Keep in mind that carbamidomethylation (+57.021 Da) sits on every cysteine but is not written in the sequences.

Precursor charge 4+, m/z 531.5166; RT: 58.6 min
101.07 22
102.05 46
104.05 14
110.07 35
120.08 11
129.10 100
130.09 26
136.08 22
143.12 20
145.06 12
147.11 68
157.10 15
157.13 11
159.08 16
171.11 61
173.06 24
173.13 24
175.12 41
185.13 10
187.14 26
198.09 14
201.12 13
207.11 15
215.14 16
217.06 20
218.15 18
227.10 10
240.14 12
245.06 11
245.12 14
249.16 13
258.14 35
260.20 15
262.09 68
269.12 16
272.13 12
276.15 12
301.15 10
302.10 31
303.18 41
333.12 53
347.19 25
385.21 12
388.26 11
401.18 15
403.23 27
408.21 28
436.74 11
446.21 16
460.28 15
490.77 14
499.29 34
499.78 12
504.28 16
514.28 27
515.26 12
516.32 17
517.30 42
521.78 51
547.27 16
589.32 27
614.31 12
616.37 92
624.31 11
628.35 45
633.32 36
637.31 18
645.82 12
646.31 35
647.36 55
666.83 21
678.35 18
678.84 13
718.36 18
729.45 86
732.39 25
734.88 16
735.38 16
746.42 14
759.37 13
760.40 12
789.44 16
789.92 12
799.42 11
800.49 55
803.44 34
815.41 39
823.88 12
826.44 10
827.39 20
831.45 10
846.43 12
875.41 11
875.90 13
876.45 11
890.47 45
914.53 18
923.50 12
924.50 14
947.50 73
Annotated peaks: y1 +K = 147.11, y2 +E = 276.15, y3 +A = 347.19, y4 +L = 460.28, y5 +E = 589.32, y6 +E = 718.36, y7 +P = 815.41, y7++ = 408.21, y12++ = 678.35, y13++ +I = 734.88, y14++ +E = 799.42, y1-H2O = 129.10, y1-NH3 = 130.09, y2-H2O = 258.14, b9-NH3++ = 547.27, b11-H2O++ = 645.82, b11-NH3++ = 646.31, b13-NH3++ = 759.37, b14-NH3++ = 823.88, a1 = 101.07, imm. E = 102.05, imm. M = 104.05, imm. H = 110.07, y13++ 13C = 735.38
Likeliest peptide: QM(ox)LHEIGREPTPEELAEK (confidence 99%)
Elemental formula: C90H147N25O32S
Precursor error: +0.4 ppm
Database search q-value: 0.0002
Observed mass: 2122.037 Da
Order not shown by the fragments: Q1-H4, G7-T11
Looks chimeric with: M(ox)NAIVEQLK (2+, m/z 531.29): y2 = 260.20, b2 = 262.09, b3 = 333.12, y3 = 388.26, b4 = 446.21, y4 = 517.30, y5 = 616.37, y6 = 729.45, y7 = 800.49, y8 = 914.53

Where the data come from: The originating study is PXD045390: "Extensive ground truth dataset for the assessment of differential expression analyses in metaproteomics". Proteins were subjected to digestion with trypsin. Fragment spectra were generated by HCD and measured on Orbitrap Exploris 480.